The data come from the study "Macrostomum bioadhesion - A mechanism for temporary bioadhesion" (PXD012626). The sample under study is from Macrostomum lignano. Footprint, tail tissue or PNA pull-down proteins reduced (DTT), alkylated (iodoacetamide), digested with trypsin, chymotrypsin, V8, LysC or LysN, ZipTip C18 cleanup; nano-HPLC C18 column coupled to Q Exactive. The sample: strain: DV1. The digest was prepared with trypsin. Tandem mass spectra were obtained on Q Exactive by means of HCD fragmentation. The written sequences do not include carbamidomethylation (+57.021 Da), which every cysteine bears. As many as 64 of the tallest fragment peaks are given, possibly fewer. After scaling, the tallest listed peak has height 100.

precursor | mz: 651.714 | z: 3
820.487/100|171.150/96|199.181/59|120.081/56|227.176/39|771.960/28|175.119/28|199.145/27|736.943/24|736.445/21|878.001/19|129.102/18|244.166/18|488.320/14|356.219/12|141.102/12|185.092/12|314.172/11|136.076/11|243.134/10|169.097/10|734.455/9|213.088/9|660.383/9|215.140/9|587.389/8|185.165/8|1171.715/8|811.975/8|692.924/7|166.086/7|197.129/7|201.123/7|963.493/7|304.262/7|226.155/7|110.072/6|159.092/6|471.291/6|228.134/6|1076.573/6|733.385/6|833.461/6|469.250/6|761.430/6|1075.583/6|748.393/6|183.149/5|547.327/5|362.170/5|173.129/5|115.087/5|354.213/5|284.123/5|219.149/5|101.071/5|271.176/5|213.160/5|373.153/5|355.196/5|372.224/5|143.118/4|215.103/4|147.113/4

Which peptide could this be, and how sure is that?
1. VVDPASGRPVLQFVSILR (confidence 0.99)

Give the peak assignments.
y1 at 175.12, y4 at 488.32, y5 at 587.39, y6 at 734.46, y10 at 1171.72, y12 2+ at 692.92, y13 2+ at 736.45, y14 2+ at 771.96, y15 2+ at 820.49, y15 3+ at 547.33, y16 2+ at 878.00, b2 at 199.15, b3 at 314.17, y2-NH3 at 271.18, y4-NH3 at 471.29, y15-NH3 2+ at 811.98, a2 at 171.15, int PA-CO at 141.10, int PA at 169.10, int SI-CO at 173.13, int DP-CO at 185.09, int VL-CO at 185.17, int PV at 197.13, int IL-CO at 199.18, int SI at 201.12, int DP at 213.09, int VL at 213.16, int VD at 215.10, int IL at 227.18, int DPA at 284.12, int PASGR at 469.25, Imm-Q at 101.07, Imm-F at 120.08, y13 2+ isotope at 736.94